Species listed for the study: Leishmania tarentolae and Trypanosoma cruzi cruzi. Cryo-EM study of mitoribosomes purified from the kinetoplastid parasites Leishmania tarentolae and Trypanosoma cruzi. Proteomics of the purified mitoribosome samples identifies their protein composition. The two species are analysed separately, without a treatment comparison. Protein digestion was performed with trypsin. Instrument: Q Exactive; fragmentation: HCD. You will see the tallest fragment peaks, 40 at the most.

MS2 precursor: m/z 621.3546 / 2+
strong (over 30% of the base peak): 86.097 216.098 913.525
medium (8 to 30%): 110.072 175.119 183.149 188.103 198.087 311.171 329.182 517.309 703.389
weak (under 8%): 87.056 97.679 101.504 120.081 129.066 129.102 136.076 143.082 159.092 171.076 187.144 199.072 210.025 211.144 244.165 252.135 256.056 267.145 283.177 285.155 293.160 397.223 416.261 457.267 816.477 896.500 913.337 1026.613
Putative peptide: NTLPLWTLQR (confidence 99%)
Theoretical neutral mass: 1240.6928 Da; Precursor mass error: +1.5 ppm; Bond coverage: 7 of 9; Source protein: RESC1/2 CYTH-like domain-containing protein (LtaPh_3329700, A0A640KR83); Species: Leishmania tarentolae; Residues the ladder does not order: N1-T2, L8-Q9
Fragment assignments:
* 175.119 = y1
* 416.261 = y3
* 517.309 = y4
* 703.389 = y5
* 816.477 = y6
* 913.525 = y7
* 457.267 = y7++
* 1026.613 = y8
* 216.098 = b2
* 329.182 = b3
* 896.500 = y7-NH3
* 198.087 = b2-H2O
* 199.072 = b2-NH3
* 311.171 = b3-H2O
* 87.056 = a1
* 188.103 = a2
* 183.149 = int LP-CO
* 211.144 = int LP
* 397.223 = int PLW
* 86.097 = imm L/I
* 159.092 = imm W